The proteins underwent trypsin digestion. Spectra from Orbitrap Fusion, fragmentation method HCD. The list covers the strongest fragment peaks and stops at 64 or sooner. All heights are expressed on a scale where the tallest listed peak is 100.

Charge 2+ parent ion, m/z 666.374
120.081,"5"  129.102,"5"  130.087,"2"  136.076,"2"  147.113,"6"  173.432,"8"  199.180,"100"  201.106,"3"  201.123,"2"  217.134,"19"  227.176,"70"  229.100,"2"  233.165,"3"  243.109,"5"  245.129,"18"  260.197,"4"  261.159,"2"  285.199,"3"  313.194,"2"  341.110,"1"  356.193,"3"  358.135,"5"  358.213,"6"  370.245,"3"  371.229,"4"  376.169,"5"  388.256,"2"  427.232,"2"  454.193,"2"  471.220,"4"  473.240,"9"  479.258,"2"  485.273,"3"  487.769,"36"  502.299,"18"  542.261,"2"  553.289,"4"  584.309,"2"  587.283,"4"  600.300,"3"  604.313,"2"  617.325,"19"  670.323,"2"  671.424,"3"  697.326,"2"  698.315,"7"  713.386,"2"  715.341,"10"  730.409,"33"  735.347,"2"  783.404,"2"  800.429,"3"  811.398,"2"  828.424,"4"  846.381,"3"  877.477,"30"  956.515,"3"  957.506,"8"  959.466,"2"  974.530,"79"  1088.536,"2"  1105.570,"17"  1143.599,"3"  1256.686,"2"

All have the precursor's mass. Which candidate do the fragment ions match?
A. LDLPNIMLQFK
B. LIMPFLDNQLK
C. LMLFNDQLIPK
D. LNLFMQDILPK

B
Matched b and y ion counts: 2 for A, 13 for B, 5 for C and 1 for D.

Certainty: confident, 99%
Annotated peaks: 120.081 [imm(F)], 129.102 [y1-H2O], 130.087 [y1-NH3], 147.113 [y1], 199.180 [a2], 201.106 [internal-MP-CO], 217.134 [internal-PF-CO], 227.176 [b2], 229.100 [internal-MP], 233.165 [internal-FL-CO], 243.109 [internal-NQ], 245.129 [internal-PF], 260.197 [y2], 261.159 [internal-FL], 356.193 [internal-NQL], 358.135 [internal-DNQ], 358.213 [b3], 370.245 [y3-H2O], 371.229 [y3-NH3], 376.169 [internal-MPF], 388.256 [y3], 471.220 [internal-LDNQ], 473.240 [internal-PFLD], 479.258 [y8-NH3 2+], 485.273 [y4-NH3], 487.769 [y8 2+], 502.299 [y4], 553.289 [y9 2+], 587.283 [internal-PFLDN], 600.300 [y5-NH3], 617.325 [y5], 713.386 [y6-NH3], 715.341 [internal-PFLDNQ], 730.409 [y6], 877.477 [y7], 956.515 [y8-H2O], 957.506 [y8-NH3], 974.530 [y8], 1088.536 [y9-NH3], 1105.570 [y9]